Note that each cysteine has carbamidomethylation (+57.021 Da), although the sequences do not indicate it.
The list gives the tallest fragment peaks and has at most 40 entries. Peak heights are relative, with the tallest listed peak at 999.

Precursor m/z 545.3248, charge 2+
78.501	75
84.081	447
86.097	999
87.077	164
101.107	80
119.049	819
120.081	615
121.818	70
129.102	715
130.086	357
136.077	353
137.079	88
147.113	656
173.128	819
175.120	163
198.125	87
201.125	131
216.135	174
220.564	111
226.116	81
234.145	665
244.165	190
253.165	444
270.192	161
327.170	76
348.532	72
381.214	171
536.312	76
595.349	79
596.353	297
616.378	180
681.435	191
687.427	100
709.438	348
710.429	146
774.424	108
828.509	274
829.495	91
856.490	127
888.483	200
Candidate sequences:
1) LRPQTLFSK, very strong
PTMs: none
Monoisotopic mass: 1088.6342 Da
Protein: UDP-N-acetylglucosamine--N-acetylmuramyl-(pentapeptide) pyrophosphoryl-undecaprenol N-acetylglucosamine transferase (murG, P0CB60)
Residues: 92-100
Taxon: Streptococcus pneumoniae
Order not fixed by the main ion series: L1-R2, P3-Q4
Ions assigned:
147.113	y1
234.145	y2
381.214	y3
595.349	y5
270.192	b2
596.353	b5
709.438	b6
129.102	y1-H2O
130.086	y1-NH3
216.135	y2-H2O
253.165	b2-NH3
84.081	immonium K-NH3
86.097	immonium L/I
101.107	immonium K
120.081	immonium F

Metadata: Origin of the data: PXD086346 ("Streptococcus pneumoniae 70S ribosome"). Material from Streptococcus pneumoniae TIGR4 was analysed. Recorded for this sample: strain: TIGR4; material: purified 70S ribosome; genotype: wild type; extract: in-gel trypsin digest, three gel slices. Proteins were proteolysed with trypsin. Spectra were acquired on Q Exactive HF.